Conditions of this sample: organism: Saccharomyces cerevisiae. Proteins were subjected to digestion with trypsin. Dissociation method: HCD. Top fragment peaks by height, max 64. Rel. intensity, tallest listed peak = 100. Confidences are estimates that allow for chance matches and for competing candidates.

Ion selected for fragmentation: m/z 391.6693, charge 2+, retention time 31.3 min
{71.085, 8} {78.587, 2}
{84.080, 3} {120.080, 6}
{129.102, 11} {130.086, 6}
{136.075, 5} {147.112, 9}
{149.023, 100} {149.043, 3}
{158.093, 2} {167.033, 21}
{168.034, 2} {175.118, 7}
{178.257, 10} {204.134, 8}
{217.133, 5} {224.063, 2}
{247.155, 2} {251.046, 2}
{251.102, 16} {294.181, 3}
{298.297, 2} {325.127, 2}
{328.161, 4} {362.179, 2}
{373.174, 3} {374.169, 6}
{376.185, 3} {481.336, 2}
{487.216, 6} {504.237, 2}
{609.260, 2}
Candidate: DYQGDGK
Certainty: strong, 95%
PTMs: none
Elemental formula: C32H47N9O14
Calculated mass: 781.3242 Da
Intensity explained: 26%
Bond coverage: 4 of 6
Stretches of unproven order: D1-Y2, G4-D5
Fragment annotation:
y1 147.11
y2 204.13
y4 376.19
y5 504.24
y1-H2O 129.10
y1-NH3 130.09
y5-NH3 487.22
a2 251.10
imm. K-NH3 84.08
imm. Y 136.08